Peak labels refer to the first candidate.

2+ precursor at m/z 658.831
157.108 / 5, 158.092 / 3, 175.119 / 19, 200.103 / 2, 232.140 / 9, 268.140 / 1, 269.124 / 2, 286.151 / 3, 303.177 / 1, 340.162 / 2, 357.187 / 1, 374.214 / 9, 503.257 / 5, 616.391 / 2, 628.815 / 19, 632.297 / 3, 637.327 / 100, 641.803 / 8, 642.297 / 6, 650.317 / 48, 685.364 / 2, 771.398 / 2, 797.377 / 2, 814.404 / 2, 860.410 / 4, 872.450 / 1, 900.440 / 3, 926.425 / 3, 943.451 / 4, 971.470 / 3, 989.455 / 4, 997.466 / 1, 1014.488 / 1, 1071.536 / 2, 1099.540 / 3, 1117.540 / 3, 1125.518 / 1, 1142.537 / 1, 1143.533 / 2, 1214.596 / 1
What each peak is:
157.108 → y1-H2O
158.092 → y1-NH3
175.119 → y1
200.103 → internal AQ
286.151 → y2-NH3
303.177 → y2
357.187 → y3-NH3
374.214 → y3
503.257 → y4
632.297 → y5
650.317 → p-NH3 2+
685.364 → b5
797.377 → b6-NH3
814.404 → b6
860.410 → y7
926.425 → b7-NH3
943.451 → b7
989.455 → y8
997.466 → b8-NH3
1014.488 → b8
1125.518 → b9-NH3
1142.537 → b9
1143.533 → y9-NH3
Suggested sequence: RK(carb)EVEEEAQR (85%)
PTMs: carbamylation on K2; Molecular formula: C52H89N19O21; Calculated mass: 1315.6480 Da; Intensity explained: 43%; Bond coverage: 7 of 9; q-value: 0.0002; Species: Salpingoeca rosetta

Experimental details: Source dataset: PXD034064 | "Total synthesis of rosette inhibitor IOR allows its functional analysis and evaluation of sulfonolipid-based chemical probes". The digestion used trypsin.